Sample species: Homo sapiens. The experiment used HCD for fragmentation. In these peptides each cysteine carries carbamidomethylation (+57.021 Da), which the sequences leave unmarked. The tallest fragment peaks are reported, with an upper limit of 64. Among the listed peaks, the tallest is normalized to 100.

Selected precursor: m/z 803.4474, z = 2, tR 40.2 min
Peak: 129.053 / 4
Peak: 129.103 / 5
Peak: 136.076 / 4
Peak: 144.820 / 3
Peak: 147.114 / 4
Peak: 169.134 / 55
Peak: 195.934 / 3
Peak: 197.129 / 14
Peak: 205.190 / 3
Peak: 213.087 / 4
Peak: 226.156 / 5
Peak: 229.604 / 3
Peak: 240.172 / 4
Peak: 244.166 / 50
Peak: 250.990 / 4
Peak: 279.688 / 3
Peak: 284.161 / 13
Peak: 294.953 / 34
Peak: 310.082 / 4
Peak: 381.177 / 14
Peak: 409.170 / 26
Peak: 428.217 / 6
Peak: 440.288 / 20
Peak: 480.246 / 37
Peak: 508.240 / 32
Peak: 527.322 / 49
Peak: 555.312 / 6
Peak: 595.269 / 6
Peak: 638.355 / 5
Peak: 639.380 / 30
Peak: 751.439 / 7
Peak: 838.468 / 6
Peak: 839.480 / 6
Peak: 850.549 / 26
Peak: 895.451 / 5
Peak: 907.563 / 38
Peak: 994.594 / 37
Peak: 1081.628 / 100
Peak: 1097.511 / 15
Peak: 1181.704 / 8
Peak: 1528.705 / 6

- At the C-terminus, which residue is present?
  Lysine (K)

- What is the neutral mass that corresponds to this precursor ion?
  1604.880 Da [(m/z − 1.00728) × 2].

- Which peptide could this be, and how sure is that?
  QEAPVSSGPLLSPVPK
How sure: high, 99%

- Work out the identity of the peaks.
  129.103 = y1-18; 147.114 = y1; 169.134 = int PV-28; 197.129 = int PV; 226.156 = y2-18; 244.166 = y2; 284.161 = int PVS; 409.170 = b4-17; 428.217 = int PVSSG; 440.288 = y4; 508.240 = b5-17; 527.322 = y5; 595.269 = b6-17; 639.380 = y13^2; 850.549 = y8; 907.563 = y9; 994.594 = y10; 1081.628 = y11

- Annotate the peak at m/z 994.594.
  The peak at m/z 994.594 is the ion y10, which here means the last 10 residues (SGPLLSPVPK), charge 1+.